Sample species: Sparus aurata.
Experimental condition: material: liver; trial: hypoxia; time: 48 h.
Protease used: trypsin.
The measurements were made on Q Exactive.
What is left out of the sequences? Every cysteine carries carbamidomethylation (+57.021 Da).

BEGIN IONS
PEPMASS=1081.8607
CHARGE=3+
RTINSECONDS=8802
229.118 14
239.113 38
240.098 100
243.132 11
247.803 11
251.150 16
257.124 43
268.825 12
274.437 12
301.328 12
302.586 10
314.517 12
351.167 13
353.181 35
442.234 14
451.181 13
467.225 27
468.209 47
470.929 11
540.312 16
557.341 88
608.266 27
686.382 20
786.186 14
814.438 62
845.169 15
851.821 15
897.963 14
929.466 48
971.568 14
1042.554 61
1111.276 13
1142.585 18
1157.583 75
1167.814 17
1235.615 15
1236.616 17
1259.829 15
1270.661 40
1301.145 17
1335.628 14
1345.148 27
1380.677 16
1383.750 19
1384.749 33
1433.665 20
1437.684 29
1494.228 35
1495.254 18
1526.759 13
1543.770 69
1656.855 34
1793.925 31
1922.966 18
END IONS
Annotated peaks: 557.341 (y5); 686.382 (y6); 814.438 (y7); 929.466 (y8); 1042.554 (y9); 1157.583 (y10); 1270.661 (y11); 1383.750 (y12); 1543.770 (y13); 1656.855 (y14); 1793.925 (y15); 1922.966 (y16); 1142.585 (y19++); 1235.615 (y21++); 1301.145 (y22++); 1437.684 (y25++); 1494.228 (y26++); 257.124 (b2); 540.312 (y5-NH3); 1526.759 (y13-NH3); 239.113 (b2-H2O); 240.098 (b2-NH3); 353.181 (b3-NH3); 467.225 (b4-H2O); 468.209 (b4-NH3); 229.118 (internal-LD); 243.132 (internal-LE); 251.150 (internal-HL)
Leading candidate: QQLDASMADTFLEHLCLLDIDQEPITAR [99%]
Modified residues: only the fixed ones
Formula: C139H223N37O48S2
Bonds covered: 17 of 27
Protein match: Pyruvate kinase (PKLR, A0A671X2R5)
Location: 68-95
Species: Sparus aurata
Neutral mass: 3242.560 Da